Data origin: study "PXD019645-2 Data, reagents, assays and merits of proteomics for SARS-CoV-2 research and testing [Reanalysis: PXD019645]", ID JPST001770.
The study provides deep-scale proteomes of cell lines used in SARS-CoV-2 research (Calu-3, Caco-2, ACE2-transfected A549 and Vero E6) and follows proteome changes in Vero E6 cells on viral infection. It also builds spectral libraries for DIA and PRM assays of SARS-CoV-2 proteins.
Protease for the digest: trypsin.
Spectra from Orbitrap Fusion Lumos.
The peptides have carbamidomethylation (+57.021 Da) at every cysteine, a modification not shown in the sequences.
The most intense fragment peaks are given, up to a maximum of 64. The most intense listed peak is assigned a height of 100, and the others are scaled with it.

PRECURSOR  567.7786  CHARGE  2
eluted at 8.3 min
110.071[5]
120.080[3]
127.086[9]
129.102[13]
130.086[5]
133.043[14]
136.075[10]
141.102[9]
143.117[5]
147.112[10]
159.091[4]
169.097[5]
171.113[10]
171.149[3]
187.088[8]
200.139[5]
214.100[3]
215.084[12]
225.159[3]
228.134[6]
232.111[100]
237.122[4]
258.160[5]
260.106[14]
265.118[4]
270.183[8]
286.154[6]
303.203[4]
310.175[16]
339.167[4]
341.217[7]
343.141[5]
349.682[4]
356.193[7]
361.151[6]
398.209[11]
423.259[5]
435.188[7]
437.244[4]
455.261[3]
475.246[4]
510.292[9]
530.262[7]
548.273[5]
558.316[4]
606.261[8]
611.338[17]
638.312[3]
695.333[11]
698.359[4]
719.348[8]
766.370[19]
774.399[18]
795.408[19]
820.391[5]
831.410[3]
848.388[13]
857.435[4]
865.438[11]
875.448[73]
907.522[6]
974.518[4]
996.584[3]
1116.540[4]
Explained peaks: y1-H2O at 129.10; y1-NH3 at 130.09; a1 at 133.04; Imm-Y at 136.08; y1 at 147.11; a2 at 232.11; internal-TY-CO at 237.12; b2 at 260.11; internal-TY at 265.12; y2 at 310.18; b3-H2O at 343.14; b3 at 361.15; y3 at 423.26; y4 at 510.29; y5 at 611.34; y6 at 774.40; y7-H2O at 857.44; y7 at 875.45; y8 at 974.52
Suggested sequence: CVTYTSLYK
Confidence: confident
Modified residues: only the fixed ones
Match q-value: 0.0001
Neutral mass: 1133.543 Da